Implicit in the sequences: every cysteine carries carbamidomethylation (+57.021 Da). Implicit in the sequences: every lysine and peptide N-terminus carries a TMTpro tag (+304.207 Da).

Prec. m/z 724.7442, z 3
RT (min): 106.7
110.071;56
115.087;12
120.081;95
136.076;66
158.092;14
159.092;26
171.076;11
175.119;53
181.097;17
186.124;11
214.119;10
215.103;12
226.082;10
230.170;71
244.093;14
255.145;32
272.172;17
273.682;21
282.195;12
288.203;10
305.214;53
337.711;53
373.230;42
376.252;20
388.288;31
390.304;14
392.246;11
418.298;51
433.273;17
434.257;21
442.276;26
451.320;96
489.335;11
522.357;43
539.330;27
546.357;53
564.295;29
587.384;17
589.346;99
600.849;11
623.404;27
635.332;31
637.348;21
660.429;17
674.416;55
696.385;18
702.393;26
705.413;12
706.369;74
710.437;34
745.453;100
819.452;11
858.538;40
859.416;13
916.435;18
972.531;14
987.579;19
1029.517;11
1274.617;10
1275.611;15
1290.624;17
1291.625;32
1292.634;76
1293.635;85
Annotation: [(120.081, "imm F"), (305.214, "intact tag"), (390.304, "a1"), (418.298, "b1"), (451.320, "y1"), (522.357, "y2"), (546.357, "b2"), (623.404, "y3"), (674.416, "b3"), (710.437, "y4"), (745.453, "b4"), (858.538, "b5"), (972.531, "y6"), (987.579, "b6")]
Leading candidate: IQQAIENVDFSTAK (prob. 99%)
Modified residues: only the fixed ones
Molecular formula: C84[13C]14H160N20[15N]4O30
Calculated mass: 2171.2083 Da
Mass error: +1.1 ppm
Matched intensity: 34%
Order not fixed by the main ion series: N7-V8, D9-F10

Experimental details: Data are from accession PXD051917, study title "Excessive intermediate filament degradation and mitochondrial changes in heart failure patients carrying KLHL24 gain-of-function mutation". Sample organism: Homo sapiens. Enzymatic digestion was performed using trypsin. Fragmentation: HCD; instrument: Orbitrap Exploris 480.